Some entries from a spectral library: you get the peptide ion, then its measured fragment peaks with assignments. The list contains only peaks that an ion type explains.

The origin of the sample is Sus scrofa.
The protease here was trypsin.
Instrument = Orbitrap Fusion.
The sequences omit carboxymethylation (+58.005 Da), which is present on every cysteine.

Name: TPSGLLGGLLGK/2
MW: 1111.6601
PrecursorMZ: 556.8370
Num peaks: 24
129.102 10 y1-H2O
130.086 7 y1-NH3
147.113 11 y1
171.112 35 a2
185.092 6 internal-PS
199.108 34 b2
204.134 26 y2
242.114 6 internal-PSG
258.144 7 a3
317.219 18 y3
343.162 10 b4
428.249 11 a5
438.235 8 b5-H2O
456.245 9 b5
487.325 7 y5
506.314 100 y11(2+)
544.347 54 y6
547.834 25 parent-H2O(2+)
569.329 9 b6
657.430 63 y7
770.511 14 y8
827.536 39 y9
896.565 10 y10-H2O
914.567 77 y10
Confidence: near certain, 99%